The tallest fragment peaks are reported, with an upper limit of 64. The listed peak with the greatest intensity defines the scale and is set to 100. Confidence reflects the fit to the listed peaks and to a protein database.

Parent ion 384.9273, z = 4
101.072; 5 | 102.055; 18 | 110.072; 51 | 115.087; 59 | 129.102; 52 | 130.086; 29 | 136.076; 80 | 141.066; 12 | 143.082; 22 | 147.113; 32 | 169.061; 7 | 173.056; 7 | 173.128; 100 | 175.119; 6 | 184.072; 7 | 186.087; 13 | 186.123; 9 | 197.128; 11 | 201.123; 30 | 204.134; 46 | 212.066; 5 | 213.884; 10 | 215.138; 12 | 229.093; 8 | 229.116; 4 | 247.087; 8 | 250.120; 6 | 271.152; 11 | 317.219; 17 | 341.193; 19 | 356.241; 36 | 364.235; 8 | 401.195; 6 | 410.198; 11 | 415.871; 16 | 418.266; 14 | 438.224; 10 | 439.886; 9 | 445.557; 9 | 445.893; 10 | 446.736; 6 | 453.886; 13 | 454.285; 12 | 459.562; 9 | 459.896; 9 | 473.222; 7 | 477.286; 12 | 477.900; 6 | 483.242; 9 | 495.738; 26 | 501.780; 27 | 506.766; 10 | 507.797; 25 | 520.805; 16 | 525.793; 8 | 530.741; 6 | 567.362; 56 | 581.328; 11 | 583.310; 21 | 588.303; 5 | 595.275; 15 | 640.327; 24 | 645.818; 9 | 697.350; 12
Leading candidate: N(+0.98)GGNQEVEIAHCHK
Probability correct: 30%
Peaks accounted for:
101.07,immonium Q
102.06,immonium E
110.07,immonium H
129.10,y1-H2O
130.09,y1-NH3
147.11,y1
173.06,b2
212.07,b3-H2O
410.20,y7-H2O++
595.28,y5

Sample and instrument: The sample is from Mus musculus. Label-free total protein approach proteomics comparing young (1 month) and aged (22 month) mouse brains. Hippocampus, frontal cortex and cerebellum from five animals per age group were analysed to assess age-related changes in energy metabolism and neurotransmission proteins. The sample: strain: C57BL/10J; extract: SDS lysate, MED FASP LysC and trypsin digest. The sample was digested using trypsin. Acquisition details: instrument Q Exactive HF, fragmentation HCD.